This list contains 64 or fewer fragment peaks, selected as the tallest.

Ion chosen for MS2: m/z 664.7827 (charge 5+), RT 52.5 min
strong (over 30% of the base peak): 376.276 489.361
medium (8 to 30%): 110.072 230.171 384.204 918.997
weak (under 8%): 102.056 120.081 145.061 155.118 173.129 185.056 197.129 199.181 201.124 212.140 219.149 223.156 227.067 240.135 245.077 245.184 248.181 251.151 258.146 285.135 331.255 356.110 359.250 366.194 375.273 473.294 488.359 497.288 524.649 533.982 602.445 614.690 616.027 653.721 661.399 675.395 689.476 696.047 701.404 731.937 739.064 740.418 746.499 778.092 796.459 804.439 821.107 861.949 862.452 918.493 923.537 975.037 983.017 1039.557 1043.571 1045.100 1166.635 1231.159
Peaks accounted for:
- y2+, 489.361
- y1+, 376.276
- b3+, 384.204
- cleaved tag, 230.171
- imm. H, 110.072
- imm. F, 120.081
- SI-CO internal, 173.129
- y3+, 602.445
- LGS-H2O internal, 240.135
- imm. E, 102.056
- HI-CO internal, 223.156
- FH internal, 285.135
- HI internal, 251.151
- y5+, 746.499
- b3-H2O+, 366.194
- ED internal, 245.077
- a2+, 219.149
- b17+++, 821.107
- b4+, 497.288
- b16+++, 778.092
- b12+++, 616.027
- y2++, 245.184
- y4+, 689.476
- b12++, 923.537
- LDK(tmt)D internal, 701.404
- SG internal, 145.061
- ED-H2O internal, 227.067
- SI internal, 201.124
- y1-NH3+, 359.250
- b16++, 1166.635
- b13+++, 653.721
- b17++, 1231.159
- DK(tmt) internal, 473.294
- LGS internal, 258.146
Proposed peptide: VFHILDK(tmt)DK(tmt)SGFIEEDELGSILK(tmt) (confidence 0.99)
Modifications: a TMT 6/10/11-plex tag on K7, a TMT 6/10/11-plex tag on K9 and a TMT 6/10/11-plex tag on K23
Chemical formula: C144[13C]12H250N31[15N]3O44
Matched intensity: 80%
Protein's organism: Mus musculus
Precursor neutral mass: 3318.877 Da

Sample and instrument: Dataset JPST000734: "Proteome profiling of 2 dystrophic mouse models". This one is from Mus musculus. The sample: strain: C57BL/6 background; material: tibialis anterior muscle; health: mixed: healthy and Duchenne muscular dystrophy models; time: 80 weeks of age; multiplexed genotypes: wild type, mdx, mdx52 (3 mice each); fraction: IEF fraction 66. The sample was digested using trypsin. MS/MS on Q Exactive, fragmentation by HCD.